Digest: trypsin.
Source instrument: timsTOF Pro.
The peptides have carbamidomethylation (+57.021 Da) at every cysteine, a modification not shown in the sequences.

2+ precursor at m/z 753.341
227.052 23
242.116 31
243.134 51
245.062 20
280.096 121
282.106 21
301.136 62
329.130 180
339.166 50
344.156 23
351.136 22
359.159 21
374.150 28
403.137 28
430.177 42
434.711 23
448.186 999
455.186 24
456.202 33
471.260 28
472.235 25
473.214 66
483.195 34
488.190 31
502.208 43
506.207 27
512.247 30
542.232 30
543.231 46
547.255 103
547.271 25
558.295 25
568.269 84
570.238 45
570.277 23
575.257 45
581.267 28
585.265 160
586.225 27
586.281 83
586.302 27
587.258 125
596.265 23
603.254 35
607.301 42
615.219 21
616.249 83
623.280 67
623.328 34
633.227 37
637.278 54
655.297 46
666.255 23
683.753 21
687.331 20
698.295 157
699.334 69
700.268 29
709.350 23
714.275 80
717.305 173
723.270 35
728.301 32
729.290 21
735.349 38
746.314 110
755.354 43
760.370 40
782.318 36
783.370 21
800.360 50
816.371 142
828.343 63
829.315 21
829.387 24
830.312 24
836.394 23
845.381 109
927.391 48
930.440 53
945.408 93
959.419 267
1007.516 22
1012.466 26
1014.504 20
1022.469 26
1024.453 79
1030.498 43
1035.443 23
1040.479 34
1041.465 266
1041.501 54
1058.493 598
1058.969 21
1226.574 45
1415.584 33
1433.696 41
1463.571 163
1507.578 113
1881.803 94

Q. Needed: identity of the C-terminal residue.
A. Threonine, symbol T.

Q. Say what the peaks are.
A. y2 +CT (280.10), y3 +A (351.14), y4 +P (448.19), y5 +V (547.26), y7 +VN (760.37), b2 +IE (243.13), b4 +TQ (472.24), b5 +N (586.28), b6 +C (746.31), b7 +V (845.38), b8 +N (959.42), b9 +V (1058.49), b11 +PA (1226.57), y4-H2O (430.18), b5-H2O (568.27), b6-H2O (728.30), b6-NH3 (729.29), b9-H2O (1040.48), b9-NH3 (1041.47), a9 (1030.50), int. PAC (329.13), int. TQN (344.16), int. ETQ (359.16), int. NCV (374.15), int. QNC (403.14), int. CVNV (473.21), int. NCVN (488.19), int. QNCV (502.21)

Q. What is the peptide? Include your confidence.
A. IETQNCVNVPACT
Probability correct: 0.99

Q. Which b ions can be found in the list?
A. b2, b4, b5, b6, b7, b8, b9 and b11.

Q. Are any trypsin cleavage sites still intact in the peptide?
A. It has none.

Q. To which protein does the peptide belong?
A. Properdin (LOC116055155, A0A8C9YNH6, Sander lucioperca), residues 555 to 567.

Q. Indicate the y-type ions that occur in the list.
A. y2, y3, y4, y5 and y7.